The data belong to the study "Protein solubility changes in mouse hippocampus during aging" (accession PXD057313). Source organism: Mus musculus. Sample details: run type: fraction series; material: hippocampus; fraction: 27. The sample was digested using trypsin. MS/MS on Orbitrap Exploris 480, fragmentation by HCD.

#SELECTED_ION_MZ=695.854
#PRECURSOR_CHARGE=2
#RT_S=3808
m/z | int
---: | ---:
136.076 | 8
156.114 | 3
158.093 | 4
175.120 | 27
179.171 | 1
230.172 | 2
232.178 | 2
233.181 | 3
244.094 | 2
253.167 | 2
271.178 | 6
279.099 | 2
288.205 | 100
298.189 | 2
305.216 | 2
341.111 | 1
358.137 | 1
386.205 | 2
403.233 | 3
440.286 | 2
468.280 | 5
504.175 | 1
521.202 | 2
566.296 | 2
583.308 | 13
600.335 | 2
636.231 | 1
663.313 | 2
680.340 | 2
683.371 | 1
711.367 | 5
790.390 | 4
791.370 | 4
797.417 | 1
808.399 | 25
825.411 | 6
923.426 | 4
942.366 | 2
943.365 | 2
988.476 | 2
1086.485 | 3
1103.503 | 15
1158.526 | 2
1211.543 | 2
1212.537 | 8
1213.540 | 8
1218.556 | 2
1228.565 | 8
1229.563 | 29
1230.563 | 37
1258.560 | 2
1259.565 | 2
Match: (+304.21)-YDQNYDIR
Match probability: 0.99
Modified residues: a TMTpro tag on the N-terminus; Calculated monoisotopic mass: 1389.6849 Da; Share of listed intensity explained: 67%; Residues whose order the peaks leave open: none
Fragment annotation: 136.076 = imm(Y), 158.093 = y1-NH3, 175.120 = y1, 244.094 = internal-DQ, 271.178 = y2-NH3, 279.099 = internal-YD, 288.205 = y2, 305.216 = cleaved tag, 358.137 = internal-DQN, 386.205 = y3-NH3, 403.233 = y3, 440.286 = a1, 468.280 = b1, 521.202 = internal-DQNY, 566.296 = y4, 583.308 = b2, 663.313 = y5-NH3, 680.340 = y5, 683.371 = a3, 711.367 = b3, 790.390 = y6-H2O, 791.370 = y6-NH3, 797.417 = a4, 808.399 = y6, 825.411 = b4, 923.426 = y7, 988.476 = b5, 1086.485 = b6-NH3, 1103.503 = b6